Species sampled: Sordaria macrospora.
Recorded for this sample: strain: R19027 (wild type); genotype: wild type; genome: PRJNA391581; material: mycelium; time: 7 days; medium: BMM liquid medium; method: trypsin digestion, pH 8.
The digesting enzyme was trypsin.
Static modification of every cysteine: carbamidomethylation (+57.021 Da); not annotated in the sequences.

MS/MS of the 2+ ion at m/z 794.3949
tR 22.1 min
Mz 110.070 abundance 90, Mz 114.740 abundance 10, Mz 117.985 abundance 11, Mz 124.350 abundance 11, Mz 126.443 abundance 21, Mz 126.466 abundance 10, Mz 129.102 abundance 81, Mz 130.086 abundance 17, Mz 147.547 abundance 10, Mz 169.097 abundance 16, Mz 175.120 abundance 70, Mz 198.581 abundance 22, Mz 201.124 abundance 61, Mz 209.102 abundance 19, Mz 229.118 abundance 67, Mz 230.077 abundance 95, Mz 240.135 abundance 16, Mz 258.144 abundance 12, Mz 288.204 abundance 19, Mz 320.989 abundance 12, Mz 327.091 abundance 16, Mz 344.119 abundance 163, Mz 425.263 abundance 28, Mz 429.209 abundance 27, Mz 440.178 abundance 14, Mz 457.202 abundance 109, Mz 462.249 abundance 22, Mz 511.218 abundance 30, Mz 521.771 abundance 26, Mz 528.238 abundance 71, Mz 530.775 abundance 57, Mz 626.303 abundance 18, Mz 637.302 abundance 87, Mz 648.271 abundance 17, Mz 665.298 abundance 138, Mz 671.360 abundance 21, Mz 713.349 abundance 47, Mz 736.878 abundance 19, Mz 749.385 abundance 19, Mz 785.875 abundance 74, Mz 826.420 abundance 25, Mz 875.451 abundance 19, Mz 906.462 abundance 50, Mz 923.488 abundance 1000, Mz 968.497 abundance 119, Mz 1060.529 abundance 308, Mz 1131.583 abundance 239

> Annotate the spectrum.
[(110.07, "imm(H)"), (175.12, "y1"), (209.10, "int(AH)"), (230.08, "b2"), (288.20, "y2"), (327.09, "b3-NH3"), (344.12, "b3"), (425.26, "y3"), (429.21, "b8-H2O++"), (440.18, "b4-NH3"), (457.20, "b4"), (462.25, "y7++"), (511.22, "b5-NH3"), (528.24, "b5"), (530.78, "y8++"), (637.30, "a6"), (648.27, "b6-NH3"), (665.30, "b6"), (713.35, "y5"), (736.88, "y12++"), (785.88, "precursor-NH3++"), (826.42, "y6"), (906.46, "y7-NH3"), (923.49, "y7"), (1060.53, "y8"), (1131.58, "y9")]

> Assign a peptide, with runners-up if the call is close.
#1 DNNLAHPLCQHLR - confident

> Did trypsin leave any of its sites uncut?
Missed sites: 0.

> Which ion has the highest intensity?
That's y7 at m/z 923.488, in other words the last 7 residues (PLCQHLR), charge 1+.